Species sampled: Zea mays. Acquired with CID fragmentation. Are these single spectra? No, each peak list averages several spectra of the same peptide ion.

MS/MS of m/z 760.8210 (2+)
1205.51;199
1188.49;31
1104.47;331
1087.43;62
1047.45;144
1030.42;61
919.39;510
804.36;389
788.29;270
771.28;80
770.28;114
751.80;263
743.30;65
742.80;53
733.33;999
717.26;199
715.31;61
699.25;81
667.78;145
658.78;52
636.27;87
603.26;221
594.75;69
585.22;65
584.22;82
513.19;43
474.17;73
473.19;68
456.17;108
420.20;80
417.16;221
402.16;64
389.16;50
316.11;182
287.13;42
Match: DAETGQDAPSEDGTK
Estimated probability: 0.99
PTMs: none | Monoisotopic mass: 1519.6274 Da
Annotated peaks:
  420.20 y4
  636.27 y6
  733.33 y7
  804.36 y8
  919.39 y9
  1047.45 y10
  1104.47 y11
  1205.51 y12
  603.26 y12^2
  667.78 y13^2
  316.11 b3
  417.16 b4
  474.17 b5
  717.26 b7
  788.29 b8
  715.31 y7-H2O
  1030.42 y10-NH3
  1087.43 y11-NH3
  1188.49 y12-NH3
  594.75 y12-NH3^2
  658.78 y13-H2O^2
  456.17 b5-H2O
  584.22 b6-H2O
  699.25 b7-H2O
  770.28 b8-H2O
  771.28 b8-NH3
  389.16 a4
  751.80 parent-H2O^2
  287.13 internal TGQ
  402.16 internal TGQD